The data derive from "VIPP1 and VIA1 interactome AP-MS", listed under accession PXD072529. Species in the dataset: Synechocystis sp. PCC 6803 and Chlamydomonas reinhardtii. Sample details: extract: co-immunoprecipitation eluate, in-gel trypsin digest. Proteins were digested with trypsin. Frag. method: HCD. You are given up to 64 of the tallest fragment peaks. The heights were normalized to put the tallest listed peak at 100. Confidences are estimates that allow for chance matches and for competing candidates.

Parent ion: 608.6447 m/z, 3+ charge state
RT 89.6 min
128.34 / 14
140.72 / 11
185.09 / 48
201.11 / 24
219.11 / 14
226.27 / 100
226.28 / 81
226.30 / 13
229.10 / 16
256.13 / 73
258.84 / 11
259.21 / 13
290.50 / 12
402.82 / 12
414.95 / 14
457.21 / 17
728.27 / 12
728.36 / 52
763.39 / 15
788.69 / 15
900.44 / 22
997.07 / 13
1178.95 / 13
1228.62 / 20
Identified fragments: [(763.39, "y7"), (900.44, "y8 +H"), (728.36, "y13^2+"), (185.09, "b2 +(ac)-AA"), (256.13, "b3 +A"), (457.21, "int(PMVE)")]
Plausible peptides: {"(ac)-AAAIPMVEVHSIETGEK": "highly likely"}
Formula: C79H130N20O27S
Source protein: Large ribosomal subunit protein uL4 C-terminal domain-containing protein (CHLRE_09g397697v5, A8J0I0)
Protein positions: 2-18
Species: Chlamydomonas reinhardtii
Order not fixed by the main ion series: A1-A2, P5-V9, S11-K17